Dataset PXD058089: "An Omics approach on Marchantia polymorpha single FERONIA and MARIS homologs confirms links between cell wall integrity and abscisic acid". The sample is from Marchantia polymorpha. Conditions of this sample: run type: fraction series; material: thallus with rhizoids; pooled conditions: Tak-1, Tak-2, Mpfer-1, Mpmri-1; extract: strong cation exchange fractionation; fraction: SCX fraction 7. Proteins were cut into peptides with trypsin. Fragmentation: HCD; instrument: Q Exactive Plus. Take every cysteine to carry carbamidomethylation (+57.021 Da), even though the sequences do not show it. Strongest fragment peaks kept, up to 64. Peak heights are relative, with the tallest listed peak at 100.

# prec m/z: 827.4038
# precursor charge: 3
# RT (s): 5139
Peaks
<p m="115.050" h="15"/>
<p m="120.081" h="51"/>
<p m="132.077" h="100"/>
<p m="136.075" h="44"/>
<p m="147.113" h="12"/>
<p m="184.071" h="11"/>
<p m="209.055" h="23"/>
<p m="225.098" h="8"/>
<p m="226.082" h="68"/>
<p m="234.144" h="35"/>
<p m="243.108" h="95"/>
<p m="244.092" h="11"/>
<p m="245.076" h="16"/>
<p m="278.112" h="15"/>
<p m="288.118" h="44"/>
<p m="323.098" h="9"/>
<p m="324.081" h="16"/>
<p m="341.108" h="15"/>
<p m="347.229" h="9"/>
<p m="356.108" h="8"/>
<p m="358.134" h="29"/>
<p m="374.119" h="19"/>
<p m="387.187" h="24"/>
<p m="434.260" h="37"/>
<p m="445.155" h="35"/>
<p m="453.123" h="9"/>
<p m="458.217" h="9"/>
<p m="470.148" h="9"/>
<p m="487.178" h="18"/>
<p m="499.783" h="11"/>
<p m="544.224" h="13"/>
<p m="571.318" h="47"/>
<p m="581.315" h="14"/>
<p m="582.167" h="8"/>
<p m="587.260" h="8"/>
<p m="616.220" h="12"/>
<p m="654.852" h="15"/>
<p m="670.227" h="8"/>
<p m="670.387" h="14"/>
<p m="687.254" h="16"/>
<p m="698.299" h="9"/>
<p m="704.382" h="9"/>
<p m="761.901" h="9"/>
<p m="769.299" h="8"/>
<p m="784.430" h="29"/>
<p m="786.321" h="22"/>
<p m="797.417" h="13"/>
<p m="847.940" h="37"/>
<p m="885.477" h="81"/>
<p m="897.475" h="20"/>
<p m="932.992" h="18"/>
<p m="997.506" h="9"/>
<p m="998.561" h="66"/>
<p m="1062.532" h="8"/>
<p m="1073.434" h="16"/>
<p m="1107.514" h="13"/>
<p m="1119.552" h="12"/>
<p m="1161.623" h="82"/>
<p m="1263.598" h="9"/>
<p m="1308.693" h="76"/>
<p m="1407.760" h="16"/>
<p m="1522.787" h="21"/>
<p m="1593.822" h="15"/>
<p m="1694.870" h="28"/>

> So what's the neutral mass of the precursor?
2479.190 Da = 3 × (m/z − 1.00728).

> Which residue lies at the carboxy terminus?
Lysine, K.

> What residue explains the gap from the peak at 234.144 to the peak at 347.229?
Observed 113.085, residue mass 113.084, matched to leucine or isoleucine (L/I).

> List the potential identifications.
1) NQDEEAVTADVFYLTNVHSISK	secure

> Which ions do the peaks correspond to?
b2 at 243.108, y10 at 1161.623, y8 at 885.477, y11 at 1308.693, b2-NH3 at 226.082, y9 at 998.561, F immonium at 120.081, y5 at 571.318, Y immonium at 136.075, int(TAD) at 288.118, y4 at 434.260, y15 2+ at 847.940, y2 at 234.144, int(DEEA) at 445.155, b3 at 358.134, y7 at 784.430, y15 at 1694.870, int(VTAD) at 387.187, b7 at 786.321, y13 at 1522.787, y16 2+ at 897.475, int(DEE) at 374.119, b4 at 487.178, y17 2+ at 932.992, int(DE) at 245.076, b10 at 1073.434, y12 at 1407.760, b6 at 687.254, b3-NH3 at 341.108, y11 2+ at 654.852, y14 at 1593.822, y6 at 670.387, y10 2+ at 581.315, y14 2+ at 797.417, y1 at 147.113, b5 at 616.220, y20 2+ at 1119.552, y9 2+ at 499.783, int(QD) at 244.092, y3 at 347.229, y12 2+ at 704.382, b4-NH3 at 470.148, y18 2+ at 997.506, y13 2+ at 761.901, b7-NH3 at 769.299, b6-NH3 at 670.227, int(DEE-H2O) at 356.108, b2-H2O at 225.098

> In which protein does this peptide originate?
Purple acid phosphatase (Mp_7g10880, A0AAF6BY89), residues 431 to 452; it is shared, with other genes numbering 1.

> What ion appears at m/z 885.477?
The peak at m/z 885.477 is assigned to y8, which represents the last 8 residues (TNVHSISK), charge 1+.